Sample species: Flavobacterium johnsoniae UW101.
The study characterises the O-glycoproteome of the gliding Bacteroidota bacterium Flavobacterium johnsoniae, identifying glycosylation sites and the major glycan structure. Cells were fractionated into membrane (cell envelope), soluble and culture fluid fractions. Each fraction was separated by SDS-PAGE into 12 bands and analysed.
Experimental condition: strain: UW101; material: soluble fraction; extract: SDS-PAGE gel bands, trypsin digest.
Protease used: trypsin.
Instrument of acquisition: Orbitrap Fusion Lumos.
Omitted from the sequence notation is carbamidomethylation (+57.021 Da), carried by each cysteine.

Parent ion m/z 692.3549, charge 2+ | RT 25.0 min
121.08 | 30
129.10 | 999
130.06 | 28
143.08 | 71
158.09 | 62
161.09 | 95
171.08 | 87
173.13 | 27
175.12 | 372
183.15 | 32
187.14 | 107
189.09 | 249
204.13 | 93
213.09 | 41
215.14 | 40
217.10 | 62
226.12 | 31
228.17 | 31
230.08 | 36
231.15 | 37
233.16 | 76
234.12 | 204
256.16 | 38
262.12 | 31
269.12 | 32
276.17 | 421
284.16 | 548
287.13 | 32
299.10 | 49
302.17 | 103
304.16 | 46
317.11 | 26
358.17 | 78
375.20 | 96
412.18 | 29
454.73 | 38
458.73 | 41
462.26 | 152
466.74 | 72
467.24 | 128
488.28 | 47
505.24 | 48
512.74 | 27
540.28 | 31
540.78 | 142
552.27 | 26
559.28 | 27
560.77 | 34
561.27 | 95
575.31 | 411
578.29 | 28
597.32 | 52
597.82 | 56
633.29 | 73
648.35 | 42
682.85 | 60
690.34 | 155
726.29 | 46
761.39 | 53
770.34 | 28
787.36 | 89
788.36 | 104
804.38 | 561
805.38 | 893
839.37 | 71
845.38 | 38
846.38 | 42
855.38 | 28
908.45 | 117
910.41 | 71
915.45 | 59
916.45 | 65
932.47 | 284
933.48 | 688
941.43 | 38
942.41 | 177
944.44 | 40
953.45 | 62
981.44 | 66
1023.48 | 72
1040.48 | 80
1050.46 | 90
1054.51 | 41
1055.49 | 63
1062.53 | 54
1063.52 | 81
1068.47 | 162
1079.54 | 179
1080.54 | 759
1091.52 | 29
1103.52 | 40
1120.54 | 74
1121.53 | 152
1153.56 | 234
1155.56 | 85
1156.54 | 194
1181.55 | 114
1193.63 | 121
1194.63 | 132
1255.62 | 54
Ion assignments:
175.12  y1 +R
276.17  y2 +T
462.26  y4 +SV
855.38  y7 +YDN[Deamidated]
942.41  y8 +S
1055.49  y9 +I
1156.54  y10 +T
1255.62  y11 +V
228.17  b2 +KV
505.24  b9++
158.09  y1-NH3
559.28  y5-H2O
1091.52  b10-NH3
Proposed sequence: KVTISYDN[Deamidated]SVTR
Conf.: 0.85
Not ruled out: none of these [0.15]
Mods: deamidation on N8; Molecular formula: C59H98N16O22; Monoisotopic mass: 1382.7042 Da; Intensity explained: 13%; Backbone bonds with an ion: 9 of 11; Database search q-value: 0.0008